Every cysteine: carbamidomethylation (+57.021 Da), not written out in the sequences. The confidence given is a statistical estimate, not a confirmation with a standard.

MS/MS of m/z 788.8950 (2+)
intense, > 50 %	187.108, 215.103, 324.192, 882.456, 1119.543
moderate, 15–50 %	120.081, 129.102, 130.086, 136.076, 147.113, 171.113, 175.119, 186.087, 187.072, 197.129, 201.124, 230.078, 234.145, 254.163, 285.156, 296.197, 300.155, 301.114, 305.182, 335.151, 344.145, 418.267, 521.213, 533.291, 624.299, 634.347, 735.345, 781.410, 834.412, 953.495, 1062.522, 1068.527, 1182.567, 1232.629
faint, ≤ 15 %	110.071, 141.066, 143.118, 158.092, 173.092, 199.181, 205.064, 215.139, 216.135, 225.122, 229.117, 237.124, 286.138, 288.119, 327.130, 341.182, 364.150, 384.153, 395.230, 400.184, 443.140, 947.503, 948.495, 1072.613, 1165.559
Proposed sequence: (-17.03)-QIVANDATFTDLASK
Confidence in the match: secure, 99%
Mods: cyclisation to pyroglutamate on the N-terminus
Formula: C69H109N17O25
Theoretical neutral mass: 1575.7781 Da
Precursor mass error: -1.7 ppm
Cleavages seen: 13 of 14
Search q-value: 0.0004
From protein: Peptidyl-prolyl cis-trans isomerase (LOC118278058, A0A2H1V2T2)
Position in protein: 89-103
Observed mass: 1575.775 Da
Order taken from the database: Q1-I2
Assignments: b3 324.192, y8 882.456, y2 234.145, imm F 120.081, y3 305.182, int AND 301.114, y7 781.410, y1 147.113, y1-H2O 129.102, y6 634.347, y9 953.495, y4 418.267, a3 296.197, int AN 186.087, a2 197.129, int VA 171.113, y5 533.291, b6 624.299, int DL-CO 201.124, y1-NH3 130.086, int DA 187.072, int ND 230.078, int VAN 285.156, int DLA 300.155, y10 1068.527, y11 1182.567, b4 395.230, int VA-CO 143.118, int DL 229.117, b2 225.122, int AT 173.092, int VAND 400.184, int FTD 364.150, y2-H2O 216.135, int AN-CO 158.092, int DAT 288.119

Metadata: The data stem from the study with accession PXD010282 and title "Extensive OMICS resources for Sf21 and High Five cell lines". Species listed for the study: Spodoptera frugiperda and Trichoplusia ni. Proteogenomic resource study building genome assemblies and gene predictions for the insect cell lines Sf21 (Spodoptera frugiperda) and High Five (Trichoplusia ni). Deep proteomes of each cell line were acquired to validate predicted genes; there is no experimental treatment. Digestion protease: trypsin. Where isotope peaks gave a fragment's charge, it was converted to its singly charged m/z.